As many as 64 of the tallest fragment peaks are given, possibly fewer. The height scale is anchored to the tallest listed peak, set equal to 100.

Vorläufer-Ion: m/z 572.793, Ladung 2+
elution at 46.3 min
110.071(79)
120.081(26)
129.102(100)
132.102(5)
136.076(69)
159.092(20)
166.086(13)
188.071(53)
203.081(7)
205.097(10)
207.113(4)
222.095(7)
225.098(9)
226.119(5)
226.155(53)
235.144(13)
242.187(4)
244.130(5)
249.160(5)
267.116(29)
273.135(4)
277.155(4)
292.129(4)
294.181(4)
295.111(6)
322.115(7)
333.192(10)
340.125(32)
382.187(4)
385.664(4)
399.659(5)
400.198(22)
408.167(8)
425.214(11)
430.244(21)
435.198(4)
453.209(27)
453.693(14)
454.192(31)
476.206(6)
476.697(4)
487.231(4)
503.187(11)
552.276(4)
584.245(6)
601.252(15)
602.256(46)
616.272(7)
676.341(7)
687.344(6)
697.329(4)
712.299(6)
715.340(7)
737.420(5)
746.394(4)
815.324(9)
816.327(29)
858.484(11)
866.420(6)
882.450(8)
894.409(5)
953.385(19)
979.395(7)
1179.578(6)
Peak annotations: 110.071 Imm-H; 136.076 Imm-Y; 159.092 Imm-W; 205.097 y1; 235.144 a2; 322.115 internal-HSD-H2O; 333.192 y2; 340.125 internal-HSD; 382.187 b3-H2O; 400.198 b3; 430.244 y3; 453.209 internal-HSDI; 487.231 b4; 503.187 internal-YHSD; 584.245 b5-H2O; 602.256 b5; 687.344 a6; 697.329 b6-H2O; 715.340 b6; 882.450 y7
Possible identities:
1. VYHSDIPKW, probability 0.99
Formula: C55H77N13O14
Calculated mass: 1143.5713 Da
Matched intensity: 41%
Bond coverage: 7 of 8
Protein match: Beta-galactoside alpha-2,6-sialyltransferase 1 (ST6GAL1, P15907)
Position in protein: 261-269
Protein's organism: Homo sapiens
Neutral mass: 1143.571 Da
Order not fixed by the main ion series: V1-Y2

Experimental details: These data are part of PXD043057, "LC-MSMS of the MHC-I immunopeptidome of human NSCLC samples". The sample comes from Homo sapiens. Sample conditions: material: lung tumor tissue; clinical group: non-small cell lung carcinoma; extract: MHC class I immunoprecipitation (W6/32), eluted peptides. The workflow contained no protease digestion step. MS instrument: orbitrap.